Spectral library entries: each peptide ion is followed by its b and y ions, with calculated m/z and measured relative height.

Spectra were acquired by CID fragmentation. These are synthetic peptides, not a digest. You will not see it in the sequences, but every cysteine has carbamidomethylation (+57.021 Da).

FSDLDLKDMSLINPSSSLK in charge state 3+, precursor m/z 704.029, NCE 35
BEGIN PEAKS
(235.11, 15) (b2)
(260.20, 5) (y2)
(261.15, 3) (y5++)
(309.68, 35) (y6++)
(347.23, 14) (y3)
(350.13, 34) (b3)
(366.70, 53) (y7++)
(410.22, 6) (b7++)
(423.24, 80) (y8++)
(434.26, 23) (y4)
(463.22, 35) (b4)
(467.73, 10) (b8++)
(479.78, 23) (y9++)
(521.29, 30) (y5)
(523.30, 21) (y10++)
(533.25, 22) (b9++)
(576.77, 75) (b10++)
(578.25, 45) (b5)
(588.82, 9) (y11++)
(618.35, 768) (y6)
(646.33, 15) (y12++)
(689.85, 233) (b12++)
(691.33, 152) (b6)
(710.38, 12) (y13++)
(732.39, 999) (y7)
(746.87, 402) (b13++)
(766.92, 69) (y14++)
(795.40, 18) (b14++)
(819.42, 49) (b7)
(824.43, 131) (y15++)
(838.91, 21) (b15++)
(845.47, 395) (y8)
(880.98, 23) (y16++)
(925.95, 13) (b17++)
(934.45, 33) (b8)
(938.49, 205) (y17++)
(958.56, 45) (y9)
(982.49, 73) (b18++)
(1045.59, 35) (y10)
(1065.49, 60) (b9)
(1152.52, 78) (b10)
(1176.63, 2) (y11)
(1265.61, 179) (b11)
(1291.66, 3) (y12)
(1378.69, 37) (b12)
(1492.74, 10) (b13)
(1647.86, 1) (y15)
END PEAKS

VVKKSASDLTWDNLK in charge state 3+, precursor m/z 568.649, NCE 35
BEGIN PEAKS
(187.62, 1) (y3++)
(199.14, 112) (b2)
(228.17, 13) (b4++)
(245.14, 8) (y4++)
(260.20, 46) (y2)
(307.21, 3) (b6++)
(327.24, 15) (b3)
(338.18, 46) (y5++)
(350.72, 15) (b7++)
(374.24, 101) (y3)
(388.70, 197) (y6++)
(408.23, 343) (b8++)
(445.24, 48) (y7++)
(455.33, 34) (b4)
(464.78, 188) (b9++)
(489.27, 320) (y4)
(502.76, 66) (y8++)
(515.30, 175) (b10++)
(542.37, 93) (b5)
(546.27, 73) (y9++)
(608.34, 78) (b11++)
(613.40, 61) (b6)
(625.31, 28) (y11++)
(665.85, 212) (b12++)
(675.35, 862) (y5)
(689.35, 162) (y12++)
(700.44, 68) (b7)
(753.40, 999) (y13++)
(776.39, 727) (y6)
(779.42, 293) (b14++)
(802.94, 96) (y14++)
(815.46, 78) (b8)
(889.48, 164) (y7)
(928.55, 114) (b9)
(1004.50, 27) (y8)
(1029.59, 39) (b10)
(1091.54, 8) (y9)
(1162.57, 1) (y10)
(1215.67, 1) (b11)
(1249.61, 12) (y11)
(1377.70, 1) (y12)
END PEAKS

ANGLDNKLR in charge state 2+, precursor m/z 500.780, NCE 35
BEGIN PEAKS
(175.12, 159) (y1)
(186.09, 100) (b2)
(243.11, 154) (b3)
(265.67, 27) (y4++)
(288.20, 202) (y2)
(323.19, 42) (y5++)
(356.19, 46) (b4)
(357.18, 9) (b7++)
(379.73, 91) (y6++)
(408.24, 999) (y7++)
(413.72, 8) (b8++)
(416.30, 96) (y3)
(465.26, 378) (y8++)
(471.22, 260) (b5)
(530.34, 363) (y4)
(585.26, 11) (b6)
(645.37, 667) (y5)
(713.36, 33) (b7)
(758.45, 116) (y6)
(815.47, 306) (y7)
(826.44, 114) (b8)
(929.52, 6) (y8)
END PEAKS

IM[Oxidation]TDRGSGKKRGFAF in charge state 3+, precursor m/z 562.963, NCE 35
BEGIN PEAKS
(166.09, 57) (y1)
(237.12, 23) (y2)
(261.13, 68) (b2)
(299.16, 8) (y5++)
(317.15, 7) (b5++)
(362.17, 5) (b3)
(363.21, 77) (y6++)
(384.19, 16) (y3)
(389.18, 6) (b7++)
(417.69, 18) (b8++)
(427.26, 32) (y7++)
(441.21, 17) (y4)
(455.77, 36) (y8++)
(477.20, 133) (b4)
(481.74, 113) (b9++)
(499.28, 125) (y9++)
(527.79, 104) (y10++)
(545.79, 391) (b10++)
(597.31, 84) (y5)
(605.84, 221) (y11++)
(623.84, 16) (b11++)
(633.30, 17) (b5)
(652.35, 19) (b12++)
(663.36, 37) (y12++)
(690.32, 18) (b6)
(713.88, 999) (y13++)
(725.41, 132) (y6)
(761.40, 326) (b14++)
(777.36, 14) (b7)
(787.40, 485) (y14++)
(834.38, 19) (b8)
(853.50, 6) (y7)
(910.53, 6) (y8)
(962.47, 40) (b9)
(1054.58, 7) (y10)
END PEAKS

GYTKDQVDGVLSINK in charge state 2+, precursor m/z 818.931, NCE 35
BEGIN PEAKS
(261.16, 120) (y2)
(322.14, 22) (b3)
(374.24, 65) (y3)
(423.24, 18) (y8++)
(450.23, 16) (b4)
(454.21, 37) (b8++)
(461.27, 388) (y4)
(532.26, 11) (b10++)
(565.26, 258) (b5)
(574.36, 447) (y5)
(594.32, 51) (y11++)
(632.31, 95) (b12++)
(658.36, 431) (y12++)
(673.42, 111) (y6)
(693.32, 154) (b6)
(708.89, 492) (y13++)
(730.45, 999) (y7)
(745.88, 106) (b14++)
(790.42, 72) (y14++)
(792.39, 405) (b7)
(845.47, 453) (y8)
(907.42, 639) (b8)
(944.54, 284) (y9)
(964.44, 35) (b9)
(1063.51, 315) (b10)
(1072.60, 308) (y10)
(1176.59, 413) (b11)
(1187.63, 648) (y11)
(1263.62, 88) (b12)
(1315.72, 28) (y12)
(1376.71, 231) (b13)
(1416.77, 37) (y13)
(1490.75, 115) (b14)
(1579.83, 3) (y14)
END PEAKS

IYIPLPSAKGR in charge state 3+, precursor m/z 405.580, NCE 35
BEGIN PEAKS
(175.12, 1) (y1)
(232.14, 2) (y2)
(259.66, 1) (y5++)
(277.15, 295) (b2)
(308.18, 99) (y6++)
(360.24, 4) (y3)
(364.72, 7) (y7++)
(390.24, 154) (b3)
(413.25, 596) (y8++)
(431.27, 2) (y4)
(469.79, 999) (y9++)
(487.29, 1) (b4)
(518.30, 3) (y5)
(551.32, 142) (y10++)
(600.38, 1) (b5)
(615.36, 73) (y6)
(697.43, 1) (b6)
(728.44, 1) (y7)
(825.49, 1) (y8)
END PEAKS

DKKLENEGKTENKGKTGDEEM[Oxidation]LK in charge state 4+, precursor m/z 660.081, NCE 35
BEGIN PEAKS
(204.12, 2) (y3++)
(205.46, 7) (b5+++)
(243.16, 19) (b4++)
(243.47, 19) (b6+++)
(244.13, 76) (b2)
(260.20, 17) (y2)
(286.48, 1) (b7+++)
(333.16, 3) (y5++)
(348.19, 3) (b9+++)
(356.17, 3) (y9+++)
(364.70, 4) (b6++)
(372.22, 48) (b3)
(375.18, 3) (y10+++)
(381.87, 3) (b10+++)
(407.23, 40) (y3)
(419.19, 3) (y7++)
(424.89, 2) (b11+++)
(429.22, 22) (b7++)
(457.73, 9) (b8++)
(469.71, 28) (y8++)
(485.31, 66) (b4)
(521.78, 172) (b9++)
(524.61, 29) (b14+++)
(532.59, 123) (y14+++)
(533.76, 44) (y9++)
(536.27, 63) (y4)
(562.27, 97) (y10++)
(567.30, 231) (b15+++)
(572.30, 36) (b10++)
(614.35, 116) (b5)
(619.99, 116) (b17+++)
(636.83, 152) (b11++)
(637.31, 152) (y17+++)
(665.32, 207) (y5)
(683.34, 161) (y12++)
(693.85, 41) (b12++)
(701.35, 145) (b19+++)
(718.34, 301) (y19+++)
(744.36, 76) (b20+++)
(747.86, 41) (y13++)
(756.03, 999) (y20+++)
(757.89, 200) (b13++)
(780.34, 71) (y6)
(786.40, 38) (b14++)
(831.07, 130) (b22+++)
(837.37, 256) (y7)
(841.43, 46) (y22+++)
(850.45, 83) (b15++)
(857.44, 206) (b7)
(862.43, 44) (y15++)
(890.94, 129) (y16++)
(900.98, 8) (b16++)
(914.46, 52) (b8)
(929.49, 20) (b17++)
(938.41, 301) (y8)
(955.46, 9) (y17++)
(1012.48, 44) (y18++)
(1042.55, 40) (b9)
(1051.52, 14) (b19++)
(1066.51, 22) (y9)
(1077.01, 30) (y19++)
(1116.04, 5) (b20++)
(1123.53, 59) (y10)
(1133.55, 24) (y20++)
(1143.60, 19) (b10)
(1189.56, 6) (b21++)
(1197.59, 1) (y21++)
(1251.62, 2) (y11)
(1261.64, 1) (y22++)
(1272.64, 8) (b11)
(1365.67, 1) (y12)
(1386.69, 1) (b12)
(1514.78, 1) (b13)
(1595.76, 1) (y14)
END PEAKS

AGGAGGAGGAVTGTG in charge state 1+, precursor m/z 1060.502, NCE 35
BEGIN PEAKS
(314.15, 5) (b5)
(335.16, 10) (y4)
(371.17, 31) (b6)
(434.22, 17) (y5)
(442.20, 50) (b7)
(499.23, 36) (b8)
(505.26, 9) (y6)
(556.25, 57) (b9)
(562.28, 31) (y7)
(619.30, 178) (y8)
(627.28, 296) (b10)
(690.34, 120) (y9)
(726.35, 999) (b11)
(747.36, 124) (y10)
(804.38, 335) (y11)
(827.40, 735) (b12)
(875.42, 112) (y12)
(884.42, 331) (b13)
(932.44, 353) (y13)
(985.47, 785) (b14)
(989.46, 35) (y14)
END PEAKS

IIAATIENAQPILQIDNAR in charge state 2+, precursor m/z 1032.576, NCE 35
BEGIN PEAKS
(298.21, 3) (b3)
(360.20, 165) (y3)
(369.25, 11) (b4)
(470.30, 46) (b5)
(475.23, 207) (y4)
(520.30, 17) (y9++)
(583.38, 77) (b6)
(584.33, 40) (y10++)
(588.31, 295) (y5)
(676.87, 10) (y12++)
(712.42, 86) (b7)
(716.37, 502) (y6)
(741.39, 2) (y13++)
(797.93, 16) (y14++)
(826.47, 75) (b8)
(829.45, 478) (y7)
(848.45, 20) (y15++)
(883.97, 29) (y16++)
(897.50, 502) (b9)
(919.49, 77) (y17++)
(942.54, 39) (y8)
(976.03, 21) (y18++)
(1025.56, 26) (b10)
(1039.59, 999) (y9)
(1122.62, 18) (b11)
(1167.65, 564) (y10)
(1235.70, 152) (b12)
(1238.69, 158) (y11)
(1348.78, 184) (b13)
(1352.73, 290) (y12)
(1476.84, 112) (b14)
(1481.77, 246) (y13)
(1589.93, 129) (b15)
(1594.85, 41) (y14)
(1695.90, 19) (y15)
(1704.95, 32) (b16)
(1766.94, 4) (y16)
(1819.00, 41) (b17)
(1837.98, 4) (y17)
(1890.03, 49) (b18)
END PEAKS

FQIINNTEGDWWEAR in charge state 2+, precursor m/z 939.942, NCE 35
BEGIN PEAKS
(276.13, 153) (b2)
(375.20, 180) (y3)
(389.22, 318) (b3)
(460.21, 2) (y7++)
(502.30, 142) (b4)
(524.73, 1) (y8++)
(561.28, 371) (y4)
(575.25, 4) (y9++)
(616.35, 87) (b5)
(632.27, 7) (y10++)
(730.39, 100) (b6)
(745.84, 31) (y12++)
(747.36, 429) (y5)
(802.38, 272) (y13++)
(831.44, 86) (b7)
(862.38, 155) (y6)
(866.41, 55) (y14++)
(919.41, 685) (y7)
(960.48, 71) (b8)
(1017.50, 27) (b9)
(1048.45, 476) (y8)
(1132.53, 186) (b10)
(1149.50, 476) (y9)
(1263.54, 406) (y10)
(1318.61, 121) (b11)
(1377.58, 999) (y11)
(1490.67, 524) (y12)
(1504.69, 101) (b12)
(1603.75, 267) (y13)
(1633.73, 70) (b13)
(1704.77, 59) (b14)
END PEAKS

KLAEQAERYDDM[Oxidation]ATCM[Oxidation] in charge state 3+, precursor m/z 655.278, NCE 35
BEGIN PEAKS
(242.19, 5) (b2)
(285.67, 1) (b5++)
(313.22, 3) (b3)
(321.18, 1) (b6++)
(326.08, 180) (y2)
(385.71, 1) (b7++)
(427.13, 82) (y3)
(442.27, 11) (b4)
(463.76, 23) (b8++)
(498.17, 27) (y4)
(545.29, 26) (b9++)
(570.32, 8) (b5)
(597.71, 36) (y9++)
(602.80, 63) (b10++)
(641.36, 13) (b6)
(645.20, 18) (y5)
(660.31, 159) (b11++)
(662.24, 5) (y10++)
(697.75, 6) (y11++)
(733.83, 235) (b12++)
(760.23, 17) (y6)
(761.78, 13) (y12++)
(769.35, 392) (b13++)
(770.40, 140) (b7)
(819.88, 859) (b14++)
(826.31, 10) (y13++)
(875.26, 4) (y7)
(899.89, 999) (b15++)
(918.37, 12) (y15++)
(926.51, 2) (b8)
(1038.32, 6) (y8)
(1089.57, 1) (b9)
(1194.42, 1) (y9)
(1204.60, 2) (b10)
(1319.62, 3) (b11)
END PEAKS

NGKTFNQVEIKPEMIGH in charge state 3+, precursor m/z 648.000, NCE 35
BEGIN PEAKS
(201.11, 3) (b4++)
(213.10, 84) (y2)
(229.12, 6) (y4++)
(293.64, 4) (y5++)
(300.17, 40) (b3)
(326.18, 39) (y3)
(331.67, 5) (b6++)
(342.16, 54) (y6++)
(395.70, 60) (b7++)
(401.21, 60) (b4)
(406.21, 87) (y7++)
(445.23, 34) (b8++)
(457.22, 48) (y4)
(462.75, 127) (y8++)
(509.75, 36) (b9++)
(527.27, 63) (y9++)
(548.28, 86) (b5)
(566.29, 30) (b10++)
(576.81, 42) (y10++)
(586.27, 47) (y5)
(630.34, 200) (b11++)
(640.84, 22) (y11++)
(662.33, 27) (b6)
(678.87, 35) (b12++)
(683.32, 562) (y6)
(697.86, 127) (y12++)
(743.39, 51) (b13++)
(771.39, 314) (y13++)
(790.38, 106) (b7)
(808.91, 56) (b14++)
(811.41, 176) (y7)
(821.92, 999) (y14++)
(865.45, 143) (b15++)
(885.96, 145) (y15++)
(889.45, 97) (b8)
(893.96, 347) (b16++)
(914.47, 35) (y16++)
(924.50, 134) (y8)
(1018.50, 154) (b9)
(1053.54, 166) (y9)
(1131.58, 199) (b10)
(1152.61, 41) (y10)
(1259.67, 18) (b11)
(1280.67, 5) (y11)
(1541.78, 1) (y13)
(1642.83, 1) (y14)
END PEAKS